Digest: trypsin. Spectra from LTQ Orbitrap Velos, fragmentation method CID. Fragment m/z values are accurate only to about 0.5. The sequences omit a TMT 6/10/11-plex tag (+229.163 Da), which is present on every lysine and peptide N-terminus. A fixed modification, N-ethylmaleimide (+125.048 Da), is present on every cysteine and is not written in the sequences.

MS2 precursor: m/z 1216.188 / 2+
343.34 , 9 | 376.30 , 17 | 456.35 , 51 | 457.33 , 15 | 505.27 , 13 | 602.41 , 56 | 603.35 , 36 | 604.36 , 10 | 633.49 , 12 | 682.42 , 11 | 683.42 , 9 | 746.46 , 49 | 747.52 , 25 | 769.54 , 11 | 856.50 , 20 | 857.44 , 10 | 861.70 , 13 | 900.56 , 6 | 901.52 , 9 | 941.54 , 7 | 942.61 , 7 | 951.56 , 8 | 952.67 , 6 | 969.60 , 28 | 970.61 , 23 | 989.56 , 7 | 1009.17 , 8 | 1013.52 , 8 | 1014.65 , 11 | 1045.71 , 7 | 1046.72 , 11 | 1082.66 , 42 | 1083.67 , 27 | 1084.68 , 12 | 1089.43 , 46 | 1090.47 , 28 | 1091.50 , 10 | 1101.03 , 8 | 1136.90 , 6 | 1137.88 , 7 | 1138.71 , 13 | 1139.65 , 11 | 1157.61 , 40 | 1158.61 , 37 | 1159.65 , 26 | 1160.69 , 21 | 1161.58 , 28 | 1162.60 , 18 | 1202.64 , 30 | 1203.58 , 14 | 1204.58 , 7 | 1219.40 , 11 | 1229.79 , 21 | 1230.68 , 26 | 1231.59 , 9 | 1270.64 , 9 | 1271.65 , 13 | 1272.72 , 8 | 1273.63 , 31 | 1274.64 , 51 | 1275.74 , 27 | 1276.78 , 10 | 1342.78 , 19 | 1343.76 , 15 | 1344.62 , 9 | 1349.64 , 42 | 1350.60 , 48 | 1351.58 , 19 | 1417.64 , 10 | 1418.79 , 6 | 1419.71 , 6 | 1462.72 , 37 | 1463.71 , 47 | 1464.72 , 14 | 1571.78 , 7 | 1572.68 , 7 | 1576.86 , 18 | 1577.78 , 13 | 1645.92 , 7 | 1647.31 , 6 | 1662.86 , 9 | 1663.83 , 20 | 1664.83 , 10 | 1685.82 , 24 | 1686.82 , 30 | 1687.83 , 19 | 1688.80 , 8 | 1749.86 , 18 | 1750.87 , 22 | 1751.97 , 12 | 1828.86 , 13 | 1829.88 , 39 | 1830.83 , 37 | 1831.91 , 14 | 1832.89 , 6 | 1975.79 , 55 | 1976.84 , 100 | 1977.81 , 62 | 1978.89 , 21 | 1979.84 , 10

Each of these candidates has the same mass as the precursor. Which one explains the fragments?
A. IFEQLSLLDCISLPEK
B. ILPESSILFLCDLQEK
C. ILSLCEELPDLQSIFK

Candidate B. b and y ions matched to peaks: 7 for A, 22 for B and 6 for C.

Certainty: firm, 99%
Fragment assignments: 343.34 [b1] | 376.30 [y1] | 456.35 [b2] | 457.33 [b2 13C] | 505.27 [y2] | 633.49 [y3] | 682.42 [b4] | 746.46 [y4] | 747.52 [y4 13C] | 769.54 [b5] | 856.50 [b6] | 857.44 [b6 13C] | 941.54 [a7] | 951.56 [b7-H2O] | 952.67 [b7-H2O 13C] | 969.60 [b7] | 1082.66 [b8] | 1083.67 [b8 13C] | 1089.43 [y6] | 1090.47 [y6 13C] | 1202.64 [y7] | 1203.58 [y7 13C] | 1229.79 [b9] | 1342.78 [b10] | 1343.76 [b10 13C] | 1349.64 [y8] | 1462.72 [y9] | 1645.92 [y11-NH3] | 1662.86 [y11] | 1685.82 [b12] | 1686.82 [b12 13C] | 1749.86 [y12] | 1750.87 [y12 13C]